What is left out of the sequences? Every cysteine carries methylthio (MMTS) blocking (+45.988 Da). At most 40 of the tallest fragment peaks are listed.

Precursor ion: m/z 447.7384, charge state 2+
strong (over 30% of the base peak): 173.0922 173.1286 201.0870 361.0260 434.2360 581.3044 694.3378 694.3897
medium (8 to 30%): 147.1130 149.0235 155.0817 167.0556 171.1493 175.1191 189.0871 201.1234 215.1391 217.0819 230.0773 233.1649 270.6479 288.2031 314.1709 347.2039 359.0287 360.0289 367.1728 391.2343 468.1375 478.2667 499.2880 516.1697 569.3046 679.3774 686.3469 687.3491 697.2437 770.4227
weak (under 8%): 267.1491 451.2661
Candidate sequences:
  AELFSTAR [99%]
PTMs: none; Molecular formula: C39H63N11O13; Error: +1.7 ppm; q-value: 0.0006; Taxon: Mus musculus; Order taken from the database: A1-E2, T6-A7
Explained peaks: 173.0922: a2 | 175.1191: y1 | 189.0871: internal ST | 201.0870: b2 | 314.1709: b3 | 347.2039: y3 | 434.2360: y4 | 581.3044: y5 | 694.3897: y6

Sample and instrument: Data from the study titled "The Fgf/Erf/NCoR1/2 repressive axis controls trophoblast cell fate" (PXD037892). Sample: Mus musculus. The sample: strain: TSGFP trophoblast stem cell line; material: trophoblast stem cells; genotype: Tbl1x-3xFlag overexpression; treatment: PD0325901; dose: 3 µM; extract: anti-FLAG co-immunoprecipitation of nuclear extract, on-bead digest; method: Orbitrap Fusion Lumos. Proteolysis was carried out with trypsin. Fragmentation by HCD.